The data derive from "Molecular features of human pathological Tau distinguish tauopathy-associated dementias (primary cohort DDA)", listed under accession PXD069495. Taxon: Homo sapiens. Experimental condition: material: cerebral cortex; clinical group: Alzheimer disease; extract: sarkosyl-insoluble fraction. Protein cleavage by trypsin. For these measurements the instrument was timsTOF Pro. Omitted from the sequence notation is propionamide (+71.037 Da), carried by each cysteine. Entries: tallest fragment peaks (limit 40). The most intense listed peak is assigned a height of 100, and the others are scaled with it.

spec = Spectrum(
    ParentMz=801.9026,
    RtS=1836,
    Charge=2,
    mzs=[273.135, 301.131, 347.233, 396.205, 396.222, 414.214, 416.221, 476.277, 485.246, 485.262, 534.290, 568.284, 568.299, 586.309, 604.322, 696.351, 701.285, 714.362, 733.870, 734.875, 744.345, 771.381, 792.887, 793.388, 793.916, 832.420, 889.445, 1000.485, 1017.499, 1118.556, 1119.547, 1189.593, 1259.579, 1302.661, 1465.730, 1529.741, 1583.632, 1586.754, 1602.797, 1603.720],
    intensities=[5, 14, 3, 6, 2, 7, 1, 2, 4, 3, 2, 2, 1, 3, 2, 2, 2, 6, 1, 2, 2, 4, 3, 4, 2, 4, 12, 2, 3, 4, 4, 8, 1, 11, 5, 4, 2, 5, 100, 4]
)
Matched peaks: 347.233 (y3) | 476.277 (y4) | 604.322 (y5) | 832.420 (y7) | 889.445 (y8) | 1017.499 (y9) | 1118.556 (y10) | 1189.593 (y11) | 1302.661 (y12) | 1465.730 (y13) | 301.131 (b2) | 414.214 (b3) | 485.246 (b4) | 586.309 (b5) | 714.362 (b6) | 771.381 (b7) | 1000.485 (y9-NH3) | 396.205 (b3-H2O) | 568.284 (b5-H2O) | 696.351 (b6-H2O) | 273.135 (a2) | 792.887 (parent-H2O 2+) | 793.388 (parent-NH3 2+) | 1602.797 (parent)
Proposed peptide: HYIATQGPMQETVK
Estimated confidence: 99%
Mods: none | Calculated mass: 1601.7872 Da | Precursor mass error: +2.2 ppm | Intensity explained: 85% | Bonds covered: 10 of 13 | Source protein: Receptor-type tyrosine-protein phosphatase T (PTPRT, O14522) | Residues: 956-969 | Protein's organism: Homo sapiens | Measured neutral mass: 1601.791 Da | Residues the ladder does not order: P8-M9, T12-K14